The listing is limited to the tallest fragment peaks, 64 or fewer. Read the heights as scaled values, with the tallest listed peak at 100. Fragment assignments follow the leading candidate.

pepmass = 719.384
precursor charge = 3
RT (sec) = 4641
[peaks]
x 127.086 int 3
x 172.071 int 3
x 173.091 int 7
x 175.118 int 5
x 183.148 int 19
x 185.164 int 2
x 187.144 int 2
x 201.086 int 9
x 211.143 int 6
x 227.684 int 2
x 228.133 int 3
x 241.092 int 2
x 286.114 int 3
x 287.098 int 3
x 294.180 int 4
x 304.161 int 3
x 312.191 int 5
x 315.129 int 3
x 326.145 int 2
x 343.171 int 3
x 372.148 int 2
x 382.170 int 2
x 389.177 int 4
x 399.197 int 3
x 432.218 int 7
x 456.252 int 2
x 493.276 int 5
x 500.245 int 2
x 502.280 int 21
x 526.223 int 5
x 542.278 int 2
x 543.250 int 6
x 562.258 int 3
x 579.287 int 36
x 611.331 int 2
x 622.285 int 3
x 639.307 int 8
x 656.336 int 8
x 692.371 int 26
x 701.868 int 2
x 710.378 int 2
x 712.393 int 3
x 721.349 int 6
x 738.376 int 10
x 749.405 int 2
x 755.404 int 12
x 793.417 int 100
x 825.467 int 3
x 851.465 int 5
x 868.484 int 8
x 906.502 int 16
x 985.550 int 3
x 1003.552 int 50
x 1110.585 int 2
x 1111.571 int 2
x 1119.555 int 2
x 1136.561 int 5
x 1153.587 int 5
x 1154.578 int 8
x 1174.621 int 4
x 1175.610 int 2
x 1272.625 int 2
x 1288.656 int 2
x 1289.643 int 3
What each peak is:
175.118  y1
304.161  y2
432.218  y3
579.287  y4
692.371  y5
793.417  y6
906.502  y7
1003.552  y8
502.280  y8²⁺
1174.621  y10
1288.656  y11
201.086  b2
315.129  b3
372.148  b4
543.250  b5
656.336  b6
755.404  b7
868.484  b8
1153.587  b11
562.258  y4-NH3
985.550  y8-H2O
493.276  y8-H2O²⁺
526.223  b5-NH3
639.307  b6-NH3
738.376  b7-NH3
851.465  b8-NH3
1136.561  b11-NH3
173.091  a2
172.071  int(NG)
183.148  int(PI-CO)
211.143  int(PI)
228.133  int(IN)
286.114  int(NGN)
294.180  int(PIT-H2O)
312.191  int(PIT)
343.171  int(NGK(carb))
399.197  int(INGN)
456.252  int(NGK(carb)L)
Match: AENGK(carb)LVINGNPITIFQER
Reliability: 90%
Alternative assignments: n/a
Cleavages seen: 16 of 18
Source protein: Glyceraldehyde-3-phosphate dehydrogenase (GAPDH, P04406)
Position in protein: 62-80
Species: Homo sapiens
Stretches of unproven order: A1-E2, G10-N11

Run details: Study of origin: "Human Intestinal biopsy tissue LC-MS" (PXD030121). The sample material stems from Homo sapiens. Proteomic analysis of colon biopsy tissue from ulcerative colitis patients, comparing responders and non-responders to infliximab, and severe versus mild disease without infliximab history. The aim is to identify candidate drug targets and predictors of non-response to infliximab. Conditions of this sample: material: colon biopsy tissue; clinical group: severe ulcerative colitis; treatment: none (no infliximab history). Peptides were generated by digestion with trypsin. Instrument = Orbitrap Exploris 480; fragmentation = HCD.